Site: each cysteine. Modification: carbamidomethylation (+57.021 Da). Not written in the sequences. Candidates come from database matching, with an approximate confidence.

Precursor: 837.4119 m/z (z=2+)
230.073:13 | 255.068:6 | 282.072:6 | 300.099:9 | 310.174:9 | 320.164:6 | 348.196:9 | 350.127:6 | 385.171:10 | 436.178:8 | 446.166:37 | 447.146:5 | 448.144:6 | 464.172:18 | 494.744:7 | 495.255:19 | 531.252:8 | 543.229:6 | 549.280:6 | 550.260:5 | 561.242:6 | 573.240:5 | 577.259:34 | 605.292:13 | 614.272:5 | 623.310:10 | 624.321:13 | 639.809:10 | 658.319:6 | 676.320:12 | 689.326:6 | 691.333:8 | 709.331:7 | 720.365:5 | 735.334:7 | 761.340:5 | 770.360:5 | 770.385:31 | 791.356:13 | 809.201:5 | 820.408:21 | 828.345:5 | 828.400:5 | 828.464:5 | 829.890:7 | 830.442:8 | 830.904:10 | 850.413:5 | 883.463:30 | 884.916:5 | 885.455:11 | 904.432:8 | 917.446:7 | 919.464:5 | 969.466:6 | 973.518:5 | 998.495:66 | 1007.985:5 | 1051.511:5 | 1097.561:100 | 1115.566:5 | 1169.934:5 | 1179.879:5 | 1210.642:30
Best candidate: NDSFIVDLFQGQYK (secure)
Modified residues: none
Elemental formula: C77H112N18O24
Calculated mass: 1672.8097 Da
Cleavages seen: 9 of 13
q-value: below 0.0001
Source protein: Ubiquitin carboxyl-terminal hydrolase 19 (USP19, O94966)
Protein positions: 638-651
Taxon: Homo sapiens
Neutral mass: 1672.809 Da
Order not shown by the fragments: N1-D2, S3-F4, G11-Q12, Y13-K14
Explained peaks: y2 = 310.174 | y4 = 495.255 | y5 = 623.310 | y6 = 770.385 | y7 = 883.463 | y8 = 998.495 | y9 = 1097.561 | y9++ = 549.280 | y10 = 1210.642 | b2 = 230.073 | b4 = 464.172 | b5 = 577.259 | b6 = 676.320 | b7 = 791.356 | b8 = 904.432 | b9 = 1051.511 | b4-H2O = 446.166 | b4-NH3 = 447.146 | b6-H2O = 658.319 | a4 = 436.178 | precursor-H2O++ = 828.400

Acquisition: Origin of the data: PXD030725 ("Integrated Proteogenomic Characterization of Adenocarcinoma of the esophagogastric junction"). Sample origin: Homo sapiens. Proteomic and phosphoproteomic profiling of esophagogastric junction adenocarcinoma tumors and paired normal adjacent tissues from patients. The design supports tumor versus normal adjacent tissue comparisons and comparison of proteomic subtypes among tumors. Protease used: trypsin. Spectra from autoflex.